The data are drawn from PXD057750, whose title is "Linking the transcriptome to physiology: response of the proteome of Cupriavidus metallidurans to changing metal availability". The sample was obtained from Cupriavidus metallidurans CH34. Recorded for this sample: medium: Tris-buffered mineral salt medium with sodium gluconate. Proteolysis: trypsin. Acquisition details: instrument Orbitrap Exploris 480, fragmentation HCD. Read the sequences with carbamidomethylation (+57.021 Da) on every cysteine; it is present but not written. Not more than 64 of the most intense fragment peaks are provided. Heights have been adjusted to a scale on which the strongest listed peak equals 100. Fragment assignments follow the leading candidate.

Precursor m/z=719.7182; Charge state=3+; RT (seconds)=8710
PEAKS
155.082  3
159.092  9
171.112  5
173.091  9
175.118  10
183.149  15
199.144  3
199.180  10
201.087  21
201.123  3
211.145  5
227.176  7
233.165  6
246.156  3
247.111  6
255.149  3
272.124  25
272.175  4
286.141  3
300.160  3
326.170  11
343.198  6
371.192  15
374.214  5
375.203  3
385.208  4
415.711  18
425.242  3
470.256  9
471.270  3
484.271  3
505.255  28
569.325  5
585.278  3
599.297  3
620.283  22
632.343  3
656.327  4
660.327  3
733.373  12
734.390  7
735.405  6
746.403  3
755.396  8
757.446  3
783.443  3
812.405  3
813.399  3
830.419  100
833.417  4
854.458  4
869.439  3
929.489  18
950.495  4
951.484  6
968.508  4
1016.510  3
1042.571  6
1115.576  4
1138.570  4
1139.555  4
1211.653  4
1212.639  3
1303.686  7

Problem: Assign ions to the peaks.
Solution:
int AV 171.112
a2 173.091
y1 175.118
int PL-CO 183.149
int VV 199.144
b2 201.087
int PL 211.145
y2 246.156
b3 272.124
int VEG 286.141
int PLD 326.170
a4 343.198
b4 371.192
y4 374.214
int GGFI 375.203
int VVEG 385.208
y8^2+ 415.711
int VPLD 425.242
b5 470.256
y5 505.255
b6 569.325
y6 620.283
y7 733.373
b8 755.396
y8-H2O 812.405
y8-NH3 813.399
y8 830.419
b9 854.458
y9 929.489
b11-H2O 950.495
b11 968.508
y10 1042.571
b12 1115.576
y13 1303.686

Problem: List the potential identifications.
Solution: AEAVVVEGVGGFIVPLDMGAAR [0.99]

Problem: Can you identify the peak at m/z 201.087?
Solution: The signal at m/z 201.087 corresponds to b2, namely the first 2 residues (AE), charge 1+.